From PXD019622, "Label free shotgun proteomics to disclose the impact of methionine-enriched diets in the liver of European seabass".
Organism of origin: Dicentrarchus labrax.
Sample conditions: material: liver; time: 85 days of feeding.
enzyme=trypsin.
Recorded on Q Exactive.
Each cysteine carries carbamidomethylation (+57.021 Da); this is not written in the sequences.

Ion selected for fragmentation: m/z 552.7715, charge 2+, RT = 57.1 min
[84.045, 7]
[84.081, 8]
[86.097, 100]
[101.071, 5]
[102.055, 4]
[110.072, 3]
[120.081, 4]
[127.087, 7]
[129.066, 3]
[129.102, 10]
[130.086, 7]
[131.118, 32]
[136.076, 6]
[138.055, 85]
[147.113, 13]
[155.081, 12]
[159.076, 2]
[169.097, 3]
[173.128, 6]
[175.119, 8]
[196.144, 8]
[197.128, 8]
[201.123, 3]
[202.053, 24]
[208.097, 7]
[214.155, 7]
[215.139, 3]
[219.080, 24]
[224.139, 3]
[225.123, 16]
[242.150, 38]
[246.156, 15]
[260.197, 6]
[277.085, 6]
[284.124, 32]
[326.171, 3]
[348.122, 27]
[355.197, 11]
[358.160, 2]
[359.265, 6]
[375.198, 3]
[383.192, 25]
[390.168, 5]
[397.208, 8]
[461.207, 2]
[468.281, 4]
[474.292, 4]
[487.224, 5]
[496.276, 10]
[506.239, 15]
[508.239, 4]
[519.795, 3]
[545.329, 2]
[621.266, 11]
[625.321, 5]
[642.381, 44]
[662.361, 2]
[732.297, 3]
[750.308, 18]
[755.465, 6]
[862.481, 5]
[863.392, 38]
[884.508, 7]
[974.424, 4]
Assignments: y1+ +R at 175.119; y2+ +A at 246.156; y3+ +E at 375.198; y4+ +M at 506.239; y5+ +D at 621.266; y6+ +E at 750.308; y7+ +I at 863.392; b2+ +LQ at 242.150; y6-H2O+ at 732.297; y8-NH3+ at 974.424; y8-H2O++ at 487.224; b2-H2O+ at 224.139; b2-NH3+ at 225.123; a2+ at 214.155; internal IED at 358.160; imm. E-H2O at 84.045; imm. L/I at 86.097; imm. Q at 101.071; imm. E at 102.055
ID: LQIEDMEAR
Assignment confidence: 99%
Formula: C45H77N13O17S
Theoretical neutral mass: 1103.5281 Da
Error: +0.3 ppm
Intensity explained: 37%
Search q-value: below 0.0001
Species: Dicentrarchus labrax
Order taken from the database: L1-Q2
Likely interfering peptide: AM[Oxidation]ELPADVIK (2+, m/z 551.79): y1+ at 147.113; b2+ at 219.080; y2+ at 260.197; b3+ at 348.122; y3+ at 359.265; b4+ at 461.207; y4+ at 474.292; y5+ at 545.329; y6+ at 642.381; y7+ at 755.465; y8+ at 884.508